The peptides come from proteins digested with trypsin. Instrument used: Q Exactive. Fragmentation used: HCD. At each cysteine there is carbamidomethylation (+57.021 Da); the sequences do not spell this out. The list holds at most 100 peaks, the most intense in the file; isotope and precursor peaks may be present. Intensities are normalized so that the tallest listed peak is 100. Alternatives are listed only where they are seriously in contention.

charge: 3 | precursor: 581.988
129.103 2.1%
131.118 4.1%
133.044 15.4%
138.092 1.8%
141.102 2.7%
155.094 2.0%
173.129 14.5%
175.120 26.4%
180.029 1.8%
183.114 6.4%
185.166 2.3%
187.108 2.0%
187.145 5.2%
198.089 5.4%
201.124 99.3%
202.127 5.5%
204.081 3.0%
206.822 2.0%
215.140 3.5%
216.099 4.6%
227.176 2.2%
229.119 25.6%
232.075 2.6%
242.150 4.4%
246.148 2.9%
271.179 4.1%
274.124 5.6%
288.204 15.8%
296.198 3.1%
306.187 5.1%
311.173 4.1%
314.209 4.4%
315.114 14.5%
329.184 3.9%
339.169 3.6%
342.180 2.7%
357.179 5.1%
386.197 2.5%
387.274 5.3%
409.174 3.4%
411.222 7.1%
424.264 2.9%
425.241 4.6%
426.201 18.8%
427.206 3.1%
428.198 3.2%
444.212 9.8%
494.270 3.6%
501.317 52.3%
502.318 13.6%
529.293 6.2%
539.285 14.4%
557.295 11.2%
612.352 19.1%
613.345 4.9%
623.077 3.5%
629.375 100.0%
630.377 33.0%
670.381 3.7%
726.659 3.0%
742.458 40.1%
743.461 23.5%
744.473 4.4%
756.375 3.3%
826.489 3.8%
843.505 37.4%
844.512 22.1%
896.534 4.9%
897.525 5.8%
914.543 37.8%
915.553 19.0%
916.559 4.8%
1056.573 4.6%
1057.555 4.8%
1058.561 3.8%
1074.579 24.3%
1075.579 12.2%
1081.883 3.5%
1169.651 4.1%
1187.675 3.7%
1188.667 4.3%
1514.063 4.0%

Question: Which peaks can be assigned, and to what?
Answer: 175.120 is y1 +R | 288.204 is y2 +L | 387.274 is y3 +V | 501.317 is y4 +N | 629.375 is y5 +Q | 742.458 is y6 +L | 843.505 is y7 +T | 914.543 is y8 +A | 1074.579 is y9 +C | 229.119 is b2 +DL | 357.179 is b3 +Q | 444.212 is b4 +S | 557.295 is b5 +L | 670.381 is b6 +L | 271.179 is y2-NH3 | 612.352 is y5-NH3 | 826.489 is y7-NH3 | 896.534 is y8-H2O | 897.525 is y8-NH3 | 1056.573 is y9-H2O | 1057.555 is y9-NH3 | 1169.651 is y10-H2O | 339.169 is b3-H2O | 426.201 is b4-H2O | 539.285 is b5-H2O | 201.124 is a2 | 329.184 is a3 | 187.145 is internal TL-CO | 198.089 is internal QS-H2O | 204.081 is internal CA-CO | 215.140 is internal TL | 216.099 is internal QS | 227.176 is internal LL | 232.075 is internal CA | 242.150 is internal LQ | 274.124 is internal LC | 296.198 is internal SLL-H2O | 314.209 is internal SLL | 342.180 is internal QNV | 133.044 is C(cam) immonium | 202.127 is a2 isotope | 427.206 is b4-H2O isotope | 502.318 is y4 isotope | 630.377 is y5 isotope | 743.461 is y6 isotope | 844.512 is y7 isotope | 915.553 is y8 isotope | 916.559 is y8 2nd isotope | 1058.561 is y9-NH3 isotope | 1075.579 is y9 isotope

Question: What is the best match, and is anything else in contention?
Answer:
1. DLQSLLCATLQNVLR - very strong, 99%

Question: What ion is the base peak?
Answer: The ion observed at m/z 629.375 is y5. It represents the last 5 residues (QNVLR), charge 1+.

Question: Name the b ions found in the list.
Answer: b2, b3, b4, b5 and b6.